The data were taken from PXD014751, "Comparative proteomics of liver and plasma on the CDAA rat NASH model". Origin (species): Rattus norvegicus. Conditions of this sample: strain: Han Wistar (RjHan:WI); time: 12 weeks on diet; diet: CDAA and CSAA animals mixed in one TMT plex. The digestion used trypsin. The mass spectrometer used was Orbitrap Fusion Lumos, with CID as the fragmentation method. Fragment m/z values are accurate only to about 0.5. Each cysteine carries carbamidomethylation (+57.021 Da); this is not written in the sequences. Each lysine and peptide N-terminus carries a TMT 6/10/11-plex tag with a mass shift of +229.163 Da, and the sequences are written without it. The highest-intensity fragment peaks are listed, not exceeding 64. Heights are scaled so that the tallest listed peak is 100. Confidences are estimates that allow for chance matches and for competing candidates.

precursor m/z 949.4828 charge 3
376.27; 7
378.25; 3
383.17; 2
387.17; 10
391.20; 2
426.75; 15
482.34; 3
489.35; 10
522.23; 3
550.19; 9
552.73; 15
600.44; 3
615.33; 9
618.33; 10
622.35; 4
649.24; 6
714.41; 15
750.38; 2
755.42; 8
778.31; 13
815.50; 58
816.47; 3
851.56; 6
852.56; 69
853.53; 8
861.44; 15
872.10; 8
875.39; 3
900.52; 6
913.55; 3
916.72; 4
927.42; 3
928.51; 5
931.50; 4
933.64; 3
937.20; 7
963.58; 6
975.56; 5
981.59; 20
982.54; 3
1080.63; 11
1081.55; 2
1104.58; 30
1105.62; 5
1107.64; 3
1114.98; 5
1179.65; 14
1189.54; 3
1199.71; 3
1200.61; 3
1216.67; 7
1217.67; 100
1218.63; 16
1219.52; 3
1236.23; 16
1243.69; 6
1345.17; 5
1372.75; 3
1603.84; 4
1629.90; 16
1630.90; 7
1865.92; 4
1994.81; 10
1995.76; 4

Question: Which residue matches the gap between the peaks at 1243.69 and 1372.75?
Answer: The spacing comes out at 129.06. That corresponds to glutamate (E), residue mass 129.04.

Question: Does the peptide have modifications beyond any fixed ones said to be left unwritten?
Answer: No reportable modification.

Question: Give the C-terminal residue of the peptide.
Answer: K, lysine.

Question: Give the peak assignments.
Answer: 376.27 [y1]; 378.25 [y4^2]; 426.75 [y5^2]; 489.35 [y2]; 552.73 [b8^2]; 600.44 [y3-18]; 615.33 [b4]; 618.33 [y3]; 622.35 [y8^2]; 714.41 [b5]; 755.42 [y4]; 815.50 [y11^2]; 852.56 [y5]; 853.53 [y5+i]; 861.44 [b6]; 872.10 [y12^2]; 933.64 [b14^2]; 963.58 [y6-18]; 975.56 [b7]; 981.59 [y6]; 982.54 [y6+i]; 1080.63 [y7]; 1081.55 [y7+i]; 1104.58 [b8]; 1105.62 [b8+i]; 1107.64 [y16-18^2]; 1114.98 [b17^2]; 1179.65 [b18^2]; 1199.71 [b9-18]; 1200.61 [b9-17]; 1217.67 [b9]; 1218.63 [b9+i]; 1236.23 [b19^2 or y18-18^2]; 1243.69 [y8]; 1372.75 [y9]; 1603.84 [b12]; 1629.90 [y11]; 1630.90 [y11+i]; 1865.92 [b14]; 1994.81 [b15]; 1995.76 [b15+i]

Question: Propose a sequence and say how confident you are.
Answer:
1) GAQEVFNELPCEYVEPHELK - 99%

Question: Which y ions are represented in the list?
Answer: y1, y2, y3, y4, y5, y6, y7, y8, y9, y11 and y12.

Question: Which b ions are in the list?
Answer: b4, b5, b6, b7, b8, b9, b12, b14, b15, b17 and b18.

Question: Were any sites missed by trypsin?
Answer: Count: 0.